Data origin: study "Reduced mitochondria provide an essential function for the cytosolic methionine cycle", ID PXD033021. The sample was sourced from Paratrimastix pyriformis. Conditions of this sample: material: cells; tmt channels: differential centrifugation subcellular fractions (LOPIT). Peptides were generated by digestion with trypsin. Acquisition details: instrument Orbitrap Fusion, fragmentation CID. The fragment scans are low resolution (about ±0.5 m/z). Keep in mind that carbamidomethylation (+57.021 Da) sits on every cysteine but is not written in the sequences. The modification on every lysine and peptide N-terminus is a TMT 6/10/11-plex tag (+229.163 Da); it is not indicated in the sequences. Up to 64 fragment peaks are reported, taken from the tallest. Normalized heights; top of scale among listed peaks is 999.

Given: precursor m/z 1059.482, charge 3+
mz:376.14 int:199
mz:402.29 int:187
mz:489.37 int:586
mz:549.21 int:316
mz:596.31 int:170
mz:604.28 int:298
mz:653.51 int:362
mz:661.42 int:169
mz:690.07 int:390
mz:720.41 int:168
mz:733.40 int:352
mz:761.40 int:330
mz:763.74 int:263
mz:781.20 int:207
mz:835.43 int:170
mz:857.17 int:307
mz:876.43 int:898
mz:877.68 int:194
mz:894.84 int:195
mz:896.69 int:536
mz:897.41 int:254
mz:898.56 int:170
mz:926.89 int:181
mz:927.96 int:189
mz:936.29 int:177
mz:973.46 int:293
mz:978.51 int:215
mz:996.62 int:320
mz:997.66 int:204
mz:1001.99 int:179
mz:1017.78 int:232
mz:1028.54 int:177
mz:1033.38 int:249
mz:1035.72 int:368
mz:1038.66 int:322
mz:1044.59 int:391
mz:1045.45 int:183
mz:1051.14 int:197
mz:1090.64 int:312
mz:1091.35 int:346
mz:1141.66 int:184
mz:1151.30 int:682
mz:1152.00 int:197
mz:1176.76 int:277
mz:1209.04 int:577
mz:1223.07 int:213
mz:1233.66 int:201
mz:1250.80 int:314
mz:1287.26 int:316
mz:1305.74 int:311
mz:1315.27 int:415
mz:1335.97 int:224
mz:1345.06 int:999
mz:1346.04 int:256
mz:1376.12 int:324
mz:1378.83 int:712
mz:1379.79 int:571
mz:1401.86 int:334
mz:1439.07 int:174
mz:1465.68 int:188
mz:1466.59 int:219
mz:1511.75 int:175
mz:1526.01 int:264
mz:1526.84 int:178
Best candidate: ATFPDDWNECWFGACGHYEDLK 99%
PTMs: only the fixed ones; Chemical formula: C138[13C]8H200N32[15N]2O42S2; Calculated mass: 3175.4210 Da; Intensity explained: 48%; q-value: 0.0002; From protein: F-box domain-containing protein (PAPYR_10312, A0ABQ8UC04); Position in protein: 247-268; Protein's organism: Paratrimastix pyriformis
Fragment matches: 376.14 [y1 +K], 489.37 [y2 +L], 604.28 [y3 +D], 733.40 [y4 +E], 896.69 [y5 +Y], 1033.38 [y6 +H], 1090.64 [y7 +G], 1250.80 [y8 +C], 661.42 [y9++ +A], 1378.83 [y10 +G], 690.07 [y10++], 1526.01 [y11 +F], 763.74 [y11++], 936.29 [y13++ +CW], 1151.30 [y16++ +WNE], 1439.07 [y21++], 402.29 [b2 +AT], 549.21 [b3 +F], 761.40 [b5 +PD], 876.43 [b6 +D], 1176.76 [b8 +WN], 1305.74 [b9 +E], 1465.68 [b10 +C], 1287.26 [b19++], 1233.66 [y8-NH3], 1379.79 [y10 isotope], 1526.84 [y11 isotope]